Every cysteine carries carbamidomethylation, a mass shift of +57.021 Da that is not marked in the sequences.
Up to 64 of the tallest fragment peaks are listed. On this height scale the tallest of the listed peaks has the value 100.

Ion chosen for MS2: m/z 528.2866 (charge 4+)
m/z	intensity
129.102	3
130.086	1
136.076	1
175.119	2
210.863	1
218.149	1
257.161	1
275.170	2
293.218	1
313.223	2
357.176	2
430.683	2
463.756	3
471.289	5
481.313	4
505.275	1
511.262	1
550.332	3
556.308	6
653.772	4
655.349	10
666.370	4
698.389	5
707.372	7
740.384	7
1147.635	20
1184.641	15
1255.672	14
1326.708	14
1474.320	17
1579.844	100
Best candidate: KLAPASESAANTQDRVPVGAK (very strong)
Mods: none | Precursor error: -0.3 ppm | Explained intensity: 33% | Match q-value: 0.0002 | Taxon: Chlamydomonas reinhardtii | Precursor neutral mass: 2109.117 Da
Peak annotations: y1-H2O 129.102, y1-NH3 130.086, y2 218.149, y3-H2O 257.161, y3 275.170, b3 313.223, b10++ 463.756, y5 471.289, b5 481.313, b6-H2O 550.332, b20+++ 655.349, y14++ 707.372, y11 1184.641, y12 1255.672, y13 1326.708

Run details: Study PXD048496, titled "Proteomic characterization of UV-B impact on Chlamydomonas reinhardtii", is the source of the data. In terms of species, the sample is from Chlamydomonas reinhardtii. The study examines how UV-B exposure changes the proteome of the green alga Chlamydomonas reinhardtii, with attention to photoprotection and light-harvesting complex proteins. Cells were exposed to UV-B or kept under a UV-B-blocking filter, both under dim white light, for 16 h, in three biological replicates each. Sample conditions: material: cells, membrane-enriched pellet; treatment: UV-B; time: 16 h; medium: High Salt Medium. Proteins were digested with trypsin. Data acquired on Q Exactive HF.